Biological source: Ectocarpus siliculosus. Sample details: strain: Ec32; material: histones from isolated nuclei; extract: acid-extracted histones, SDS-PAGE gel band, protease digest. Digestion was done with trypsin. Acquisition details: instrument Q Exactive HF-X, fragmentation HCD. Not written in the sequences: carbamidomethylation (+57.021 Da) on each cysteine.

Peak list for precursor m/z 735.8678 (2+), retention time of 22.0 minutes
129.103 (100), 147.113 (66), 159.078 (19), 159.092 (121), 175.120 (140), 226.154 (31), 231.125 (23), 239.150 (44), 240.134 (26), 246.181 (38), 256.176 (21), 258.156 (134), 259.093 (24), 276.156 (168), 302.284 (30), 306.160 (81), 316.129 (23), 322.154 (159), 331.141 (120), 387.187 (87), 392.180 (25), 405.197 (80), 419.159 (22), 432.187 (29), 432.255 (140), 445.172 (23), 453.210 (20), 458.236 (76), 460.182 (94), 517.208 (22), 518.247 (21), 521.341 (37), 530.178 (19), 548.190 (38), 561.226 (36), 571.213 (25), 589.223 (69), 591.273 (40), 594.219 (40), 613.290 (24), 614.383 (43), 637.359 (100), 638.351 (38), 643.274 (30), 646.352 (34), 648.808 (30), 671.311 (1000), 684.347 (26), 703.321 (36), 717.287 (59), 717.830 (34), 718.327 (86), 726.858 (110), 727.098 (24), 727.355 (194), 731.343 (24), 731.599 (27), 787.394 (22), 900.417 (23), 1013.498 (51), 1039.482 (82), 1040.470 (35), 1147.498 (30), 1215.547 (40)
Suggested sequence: VRSDISEHDSVAR, firm
PTMs: none | Calculated monoisotopic mass: 1469.7223 Da | Mass error: -0.8 ppm | Explained intensity: 23% | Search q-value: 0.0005 | Protein match: Mercuric reductase (Esi_0006_0185, D8LQL6) | Residues: 177-189 | Neutral mass: 1469.721 Da | Order taken from the database: V1-R2, S3-D4, S6-E7, H8-D9, S10-V11
Fragment assignments:
| m/z | ion |
|---|---|
| 175.120 | y1 |
| 432.255 | y4 |
| 684.347 | y6 |
| 900.417 | y8 |
| 1013.498 | y9 |
| 1215.547 | y11 |
| 256.176 | b2 |
| 458.236 | b4 |
| 787.394 | b7 |
| 1039.482 | b9 |
| 613.290 | b11(2+) |
| 648.808 | b12(2+) |
| 239.150 | b2-NH3 |
| 726.858 | precursor-H2O(2+) |
| 727.355 | precursor-NH3(2+) |